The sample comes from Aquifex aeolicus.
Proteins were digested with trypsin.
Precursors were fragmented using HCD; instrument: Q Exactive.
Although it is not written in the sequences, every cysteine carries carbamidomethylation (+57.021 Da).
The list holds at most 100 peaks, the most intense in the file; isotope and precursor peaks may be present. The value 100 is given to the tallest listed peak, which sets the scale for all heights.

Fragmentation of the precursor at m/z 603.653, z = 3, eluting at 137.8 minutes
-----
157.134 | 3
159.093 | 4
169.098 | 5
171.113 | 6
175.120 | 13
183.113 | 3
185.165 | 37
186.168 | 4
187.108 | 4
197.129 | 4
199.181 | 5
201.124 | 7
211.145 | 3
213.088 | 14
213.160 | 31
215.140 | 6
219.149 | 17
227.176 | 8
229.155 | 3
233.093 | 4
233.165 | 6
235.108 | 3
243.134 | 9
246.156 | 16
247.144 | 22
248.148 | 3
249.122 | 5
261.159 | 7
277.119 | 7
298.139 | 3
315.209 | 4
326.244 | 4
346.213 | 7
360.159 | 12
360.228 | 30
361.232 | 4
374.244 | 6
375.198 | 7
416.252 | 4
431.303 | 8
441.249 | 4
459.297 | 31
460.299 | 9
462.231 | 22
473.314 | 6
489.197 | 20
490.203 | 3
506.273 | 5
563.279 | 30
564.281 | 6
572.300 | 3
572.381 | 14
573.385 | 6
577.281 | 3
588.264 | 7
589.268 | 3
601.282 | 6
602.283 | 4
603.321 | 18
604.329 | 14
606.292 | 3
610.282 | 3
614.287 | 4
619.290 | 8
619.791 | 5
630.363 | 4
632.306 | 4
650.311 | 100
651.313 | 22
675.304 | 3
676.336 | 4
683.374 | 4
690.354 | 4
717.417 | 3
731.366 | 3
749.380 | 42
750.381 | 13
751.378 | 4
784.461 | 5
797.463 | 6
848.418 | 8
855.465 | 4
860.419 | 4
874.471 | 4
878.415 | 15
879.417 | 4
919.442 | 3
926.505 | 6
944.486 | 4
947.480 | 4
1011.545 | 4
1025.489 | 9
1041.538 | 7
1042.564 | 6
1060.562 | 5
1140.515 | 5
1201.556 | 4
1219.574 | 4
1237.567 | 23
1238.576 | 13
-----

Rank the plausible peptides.
IVFVIPDFEVSTSEAR (confidence 99%)

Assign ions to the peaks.
169.098 = int. VS-H2O, 175.120 = y1+, 185.165 = a2+, 186.168 = a2+ 13C, 187.108 = int. VS, 211.145 = int. IP, 213.088 = int. PD, 213.160 = b2+, 219.149 = int. VF-CO, 246.156 = y2+, 247.144 = int. VF, 248.148 = int. VF 13C, 249.122 = int. FE-CO, 277.119 = int. FE, 346.213 = int. VFV, 360.228 = b3+, 361.232 = b3+ 13C, 375.198 = y3+, 431.303 = a4+, 459.297 = b4+, 460.299 = b4+ 13C, 462.231 = y4+, 489.197 = int. PDFE, 490.203 = int. PDFE 13C, 563.279 = y5+, 564.281 = y5+ 13C, 572.381 = b5+, 573.385 = b5+ 13C, 588.264 = int. PDFEV, 589.268 = int. PDFEV 13C, 610.282 = y11-H2O++, 619.290 = y11++, 619.791 = y11++ 13C, 632.306 = y6-H2O+, 650.311 = y6+, 651.313 = y6+ 13C, 675.304 = int. PDFEVS, 731.366 = y7-H2O+, 749.380 = y7+, 750.381 = y7+ 13C, 751.378 = y7+ 13C2, 784.461 = b7+, 860.419 = y8-H2O+, 878.415 = y8+, 879.417 = y8+ 13C, 1025.489 = y9+, 1042.564 = b9-H2O+, 1060.562 = b9+, 1140.515 = y10+, 1237.567 = y11+, 1238.576 = y11+ 13C

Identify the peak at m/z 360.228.
It is b3+ at m/z 360.228: the first 3 residues (IVF), charge 1+.

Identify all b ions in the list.
b2, b3, b4, b5, b7 and b9.